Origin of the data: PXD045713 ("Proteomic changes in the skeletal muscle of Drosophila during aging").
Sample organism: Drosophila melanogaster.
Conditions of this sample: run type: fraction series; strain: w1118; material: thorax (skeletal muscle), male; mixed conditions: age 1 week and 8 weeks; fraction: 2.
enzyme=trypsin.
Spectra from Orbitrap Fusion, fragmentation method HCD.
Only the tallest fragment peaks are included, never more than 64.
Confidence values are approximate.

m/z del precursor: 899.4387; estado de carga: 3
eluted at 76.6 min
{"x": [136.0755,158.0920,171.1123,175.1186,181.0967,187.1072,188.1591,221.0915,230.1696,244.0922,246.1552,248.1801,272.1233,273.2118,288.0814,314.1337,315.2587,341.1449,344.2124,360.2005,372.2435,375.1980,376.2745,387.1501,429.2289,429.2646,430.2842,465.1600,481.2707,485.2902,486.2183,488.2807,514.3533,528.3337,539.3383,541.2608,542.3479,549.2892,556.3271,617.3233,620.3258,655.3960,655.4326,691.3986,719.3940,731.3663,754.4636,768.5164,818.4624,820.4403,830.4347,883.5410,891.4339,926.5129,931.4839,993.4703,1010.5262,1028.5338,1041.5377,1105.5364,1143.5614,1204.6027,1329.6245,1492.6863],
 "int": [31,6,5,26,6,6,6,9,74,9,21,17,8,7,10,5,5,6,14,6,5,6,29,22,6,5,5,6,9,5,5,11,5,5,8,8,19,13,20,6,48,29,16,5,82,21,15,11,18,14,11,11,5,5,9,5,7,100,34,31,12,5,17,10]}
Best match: [TMT6plex]-M[Oxidation]ATAVVGDDVYGEDPTVNELEAR, probability 99%
Calculated monoisotopic mass: 2695.2850 Da; Intensity explained: 77%; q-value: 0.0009; Precursor neutral mass: 2695.294 Da; Stretches of unproven order: M1-T3, G7-D9, G12-E13
Ion assignments: 1028.5338 (y9); 719.3940 (b5); 230.1696 (cleaved tag); 620.3258 (b4); 1041.5377 (b9-CH4SO); 136.0755 (imm Y); 1105.5364 (b9); 655.3960 (b5-CH4SO); 175.1186 (y1); 387.1501 (int VGDD); 246.1552 (y2); 731.3663 (y6); 556.3271 (b4-CH4SO); 818.4624 (b6); 1329.6245 (y12); 754.4636 (b6-CH4SO); 549.2892 (b3); 1143.5614 (y10); 488.2807 (y4); 830.4347 (y7); 288.0814 (int GDD); 1492.6863 (y13); 244.0922 (int NE); 931.4839 (y8); 221.0915 (int YG); 541.2608 (int PTVNE); 272.1233 (int VGD); 1010.5262 (y9-H2O); 375.1980 (y3); 617.3233 (y5); 465.1600 (int YGED); 158.0920 (y1-NH3); 926.5129 (b8-CH4SO); 691.3986 (a5); 486.2183 (int NELE); 171.1123 (int AV); 1204.6027 (b10); 485.2902 (b3-CH4SO); 314.1337 (int DPT)